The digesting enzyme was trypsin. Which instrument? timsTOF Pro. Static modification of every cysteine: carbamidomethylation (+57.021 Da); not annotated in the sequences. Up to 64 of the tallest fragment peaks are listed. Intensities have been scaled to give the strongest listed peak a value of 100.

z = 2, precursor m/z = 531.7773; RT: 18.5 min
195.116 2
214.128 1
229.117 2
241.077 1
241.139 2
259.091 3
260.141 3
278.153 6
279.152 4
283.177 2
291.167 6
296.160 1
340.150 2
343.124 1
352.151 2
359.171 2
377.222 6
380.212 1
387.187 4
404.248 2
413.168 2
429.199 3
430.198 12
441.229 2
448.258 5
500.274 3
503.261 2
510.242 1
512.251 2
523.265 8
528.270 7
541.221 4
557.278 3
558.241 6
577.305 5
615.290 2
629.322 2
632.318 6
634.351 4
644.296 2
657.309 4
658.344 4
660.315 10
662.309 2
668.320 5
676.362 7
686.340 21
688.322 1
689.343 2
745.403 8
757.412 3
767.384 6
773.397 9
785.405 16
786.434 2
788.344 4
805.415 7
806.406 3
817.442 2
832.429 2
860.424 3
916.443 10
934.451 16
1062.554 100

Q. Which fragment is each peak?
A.
p: 1062.554
b6: 686.340
b7: 785.405
y8: 934.451
b8: 916.443
p-NH3^2+: 523.265
y6: 676.362
y7: 805.415
y3: 377.222
y2: 278.153
b7-H2O: 767.384
b6-H2O: 668.320
y4: 448.258
y5: 577.305
b3: 387.187
a6: 658.344
internal-EVEA: 429.199
y2-H2O: 260.141
a7: 757.412
b5: 615.290

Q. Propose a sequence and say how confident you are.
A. KEEVEAVMK, firm, 99%
Another precursor seems to contribute: RGTDVMLSGK [z=2] - b2 214.128, y3 291.167, y4 404.248, b6 660.315, b7 773.397, b8 860.424